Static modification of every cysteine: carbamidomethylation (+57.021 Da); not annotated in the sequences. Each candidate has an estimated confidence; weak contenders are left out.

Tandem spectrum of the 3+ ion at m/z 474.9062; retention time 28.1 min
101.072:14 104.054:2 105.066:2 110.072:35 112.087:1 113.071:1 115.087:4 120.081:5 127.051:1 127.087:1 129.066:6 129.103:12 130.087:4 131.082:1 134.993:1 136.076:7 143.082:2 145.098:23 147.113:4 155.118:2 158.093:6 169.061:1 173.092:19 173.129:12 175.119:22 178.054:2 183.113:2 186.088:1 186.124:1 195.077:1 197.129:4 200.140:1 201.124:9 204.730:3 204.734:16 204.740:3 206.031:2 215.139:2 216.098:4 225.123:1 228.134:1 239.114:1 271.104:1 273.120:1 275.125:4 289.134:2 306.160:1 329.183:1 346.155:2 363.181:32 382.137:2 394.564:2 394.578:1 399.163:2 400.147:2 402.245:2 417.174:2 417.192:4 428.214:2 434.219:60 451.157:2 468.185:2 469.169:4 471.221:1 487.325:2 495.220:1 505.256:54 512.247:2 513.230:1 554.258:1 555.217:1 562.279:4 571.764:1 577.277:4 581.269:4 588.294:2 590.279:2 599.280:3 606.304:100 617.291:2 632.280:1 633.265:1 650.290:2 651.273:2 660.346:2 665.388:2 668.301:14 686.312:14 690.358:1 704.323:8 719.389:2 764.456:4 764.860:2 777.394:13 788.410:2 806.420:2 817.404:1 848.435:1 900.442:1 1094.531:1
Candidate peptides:
1) LSQGSGSSITAAGMR	0.99
Modified residues: none | Chemical formula: C56H99N19O22S | Monoisotopic mass: 1421.6933 Da | Precursor mass error: +2.5 ppm | Share of listed intensity explained: 68% | Bond coverage: 10 of 14 | From protein: Ras/Rap GTPase-activating protein SynGAP (SYNGAP1, Q96PV0) | Position in protein: 891-905 | Taxon: Homo sapiens | Observed mass: 1421.697 Da
Fragment matches: 606.304: y6+; 434.219: y4+; 505.256: y5+; 363.181: y3+; 145.098: int. TA-CO; 175.119: y1+; 173.092: int. TA; 686.312: b8-H2O+; 101.072: imm(Q); 173.129: a2+; 201.124: b2+; 704.323: b8+; 158.093: y1-NH3+; 129.066: int. AG; 417.192: y4-NH3+; 115.087: int. AA-CO; 216.098: int. SQ; 197.129: int. IT-H2O; 599.280: b7-H2O+; 719.389: y7+; 104.054: imm(M); 588.294: y6-H2O+; 806.420: y8+; 617.291: b7+; 289.134: y2-NH3+; 346.155: y3-NH3+; 788.410: y8-H2O+; 512.247: b6-H2O+; 215.139: int. IT; 143.082: int. AA; 183.113: b2-H2O+; 112.087: imm(R-NH3); 513.230: b6-NH3+; 817.404: b9+; 273.120: int. SQG; 900.442: b10-H2O+; 306.160: y2+; 186.088: int. QG; 1094.531: y12+; 329.183: b3+

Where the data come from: The sample under study is from Homo sapiens. Experimental condition: strain: U2OS; material: cells; method: Q Exactive HF; fraction: F2. Protease for the digest: trypsin. MS2 fragmentation method: HCD.